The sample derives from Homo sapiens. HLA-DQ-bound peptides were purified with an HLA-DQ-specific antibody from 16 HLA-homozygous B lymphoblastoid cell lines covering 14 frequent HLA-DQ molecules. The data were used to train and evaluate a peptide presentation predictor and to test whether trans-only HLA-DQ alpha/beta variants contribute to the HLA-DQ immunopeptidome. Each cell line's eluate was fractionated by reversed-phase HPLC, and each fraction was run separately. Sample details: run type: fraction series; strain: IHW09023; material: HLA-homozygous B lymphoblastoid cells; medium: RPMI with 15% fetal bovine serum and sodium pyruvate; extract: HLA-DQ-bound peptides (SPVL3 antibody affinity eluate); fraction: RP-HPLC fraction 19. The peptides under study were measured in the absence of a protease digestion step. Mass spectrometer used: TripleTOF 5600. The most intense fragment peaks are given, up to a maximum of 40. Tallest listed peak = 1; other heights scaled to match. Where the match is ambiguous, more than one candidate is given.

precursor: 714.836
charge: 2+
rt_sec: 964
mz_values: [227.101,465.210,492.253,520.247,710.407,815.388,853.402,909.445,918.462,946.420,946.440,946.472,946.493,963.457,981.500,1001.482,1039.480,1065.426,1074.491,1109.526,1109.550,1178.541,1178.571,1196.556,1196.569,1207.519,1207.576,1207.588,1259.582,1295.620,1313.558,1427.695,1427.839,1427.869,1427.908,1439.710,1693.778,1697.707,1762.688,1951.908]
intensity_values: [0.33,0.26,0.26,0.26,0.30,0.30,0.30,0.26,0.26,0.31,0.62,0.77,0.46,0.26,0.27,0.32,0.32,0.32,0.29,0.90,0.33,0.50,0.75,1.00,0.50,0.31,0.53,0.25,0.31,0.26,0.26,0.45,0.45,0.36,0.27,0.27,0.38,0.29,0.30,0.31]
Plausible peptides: {"GPEVHPDTIYSVD": "90%"}
Chemical formula: C63H93N15O23
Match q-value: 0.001
Taxon: Homo sapiens
Order not fixed by the main ion series: G1-H5, P6-I9
Annotation:
y4-H2O 465.210
a5 492.253
b5 520.247
b8-H2O 815.388
y8 909.445
a9 918.462
b9 946.472
b10 1109.526
b11-H2O 1178.541
b11 1196.556
b12 1295.620